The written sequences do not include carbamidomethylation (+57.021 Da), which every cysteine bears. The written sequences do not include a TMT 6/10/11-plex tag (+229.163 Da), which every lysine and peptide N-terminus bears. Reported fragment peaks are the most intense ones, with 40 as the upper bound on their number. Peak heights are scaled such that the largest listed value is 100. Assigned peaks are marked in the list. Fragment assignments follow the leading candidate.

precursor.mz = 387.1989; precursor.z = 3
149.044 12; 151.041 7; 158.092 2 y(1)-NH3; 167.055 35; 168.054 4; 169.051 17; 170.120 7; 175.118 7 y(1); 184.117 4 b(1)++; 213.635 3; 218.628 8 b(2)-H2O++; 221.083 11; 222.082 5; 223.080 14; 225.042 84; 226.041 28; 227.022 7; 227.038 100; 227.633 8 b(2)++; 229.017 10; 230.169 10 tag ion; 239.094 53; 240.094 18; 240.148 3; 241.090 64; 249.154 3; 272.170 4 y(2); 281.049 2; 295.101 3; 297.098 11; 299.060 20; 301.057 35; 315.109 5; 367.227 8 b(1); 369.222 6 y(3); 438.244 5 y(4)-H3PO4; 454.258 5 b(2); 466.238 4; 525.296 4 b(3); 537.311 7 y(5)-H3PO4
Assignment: HSAVS[Phospho]PPR - 90%
Formula: C44[13C]4H80N14[15N]O16P
Theoretical neutral mass: 1158.5750 Da
Mass error: -0.1 ppm
Intensity explained: 12%
Bond coverage: 6 of 7
Organism: Chlamydomonas reinhardtii
Precursor neutral mass: 1158.575 Da

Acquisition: The sample was sourced from Chlamydomonas reinhardtii. Experimental condition: method: TMT 6-plex, Q Exactive Plus. Protein cleavage by trypsin. The fragments were produced by HCD.